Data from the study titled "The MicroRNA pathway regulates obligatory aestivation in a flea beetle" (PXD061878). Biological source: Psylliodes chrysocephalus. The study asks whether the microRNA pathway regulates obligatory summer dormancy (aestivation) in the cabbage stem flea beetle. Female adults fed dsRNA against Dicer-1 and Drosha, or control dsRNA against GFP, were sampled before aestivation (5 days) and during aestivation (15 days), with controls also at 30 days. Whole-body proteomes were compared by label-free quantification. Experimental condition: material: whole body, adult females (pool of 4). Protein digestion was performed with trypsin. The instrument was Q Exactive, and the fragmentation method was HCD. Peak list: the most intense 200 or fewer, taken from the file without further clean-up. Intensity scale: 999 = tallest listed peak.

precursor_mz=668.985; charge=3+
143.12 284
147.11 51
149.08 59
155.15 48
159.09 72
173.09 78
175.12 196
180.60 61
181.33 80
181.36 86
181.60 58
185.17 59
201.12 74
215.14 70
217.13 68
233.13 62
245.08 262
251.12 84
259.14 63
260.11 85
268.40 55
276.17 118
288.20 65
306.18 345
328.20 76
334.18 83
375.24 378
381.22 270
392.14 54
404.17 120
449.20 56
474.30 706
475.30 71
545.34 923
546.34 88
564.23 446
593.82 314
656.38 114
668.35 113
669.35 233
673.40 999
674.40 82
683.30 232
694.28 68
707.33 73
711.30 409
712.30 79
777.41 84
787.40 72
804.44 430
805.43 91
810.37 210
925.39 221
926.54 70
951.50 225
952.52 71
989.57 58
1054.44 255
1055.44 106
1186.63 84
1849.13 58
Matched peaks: a1 at 143.12, y1 at 175.12, internal VT at 201.12, internal DE at 245.08, y2-NH3 at 259.14, internal MQ at 260.11, y2 at 276.17, a2 at 306.18, y6-H2O(2+) at 328.20, b2 at 334.18, y3 at 375.24, internal DEF at 392.14, b3 at 449.20, y4 at 474.30, y5 at 545.34, b4 at 564.23, y6-NH3 at 656.38, y6 at 673.40, y6+i at 674.40, a5 at 683.30, b5 at 711.30, b5+i at 712.30, y7 at 804.44, b6 at 810.37, b7 at 925.39, y8 at 951.50, b8 at 1054.44, b8+i at 1055.44
Suggested sequence: (+57.02)-LYDDFVDEFMQAVVTR
Reliability: likely, 75%
Other possibilities: another sequence or form (unlikely, 25%)
Neutral mass: 2003.933 Da